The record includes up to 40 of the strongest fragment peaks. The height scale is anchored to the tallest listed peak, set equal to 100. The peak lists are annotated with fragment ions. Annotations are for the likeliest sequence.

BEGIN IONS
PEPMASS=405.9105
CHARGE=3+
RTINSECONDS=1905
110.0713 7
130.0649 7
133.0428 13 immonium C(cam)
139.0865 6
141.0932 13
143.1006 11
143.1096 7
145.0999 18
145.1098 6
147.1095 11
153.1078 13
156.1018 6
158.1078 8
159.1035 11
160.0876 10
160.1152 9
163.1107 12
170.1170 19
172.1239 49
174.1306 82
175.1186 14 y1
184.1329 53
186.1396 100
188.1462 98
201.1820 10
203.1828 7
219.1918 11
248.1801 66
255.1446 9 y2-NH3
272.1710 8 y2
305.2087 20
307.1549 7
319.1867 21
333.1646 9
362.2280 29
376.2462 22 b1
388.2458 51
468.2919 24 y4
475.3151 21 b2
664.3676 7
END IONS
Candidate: (+304.21)-AVLC(+57.02)PVPR
Confidence: 80%
Precursor neutral mass: 1214.710 Da

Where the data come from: Origin (species): Penaeus vannamei. Sample details: material: hepatopancreas; treatment: white spot syndrome virus infection; time: 12 h post infection. Proteins were subjected to digestion with trypsin. The peptides were measured on Q Exactive HF.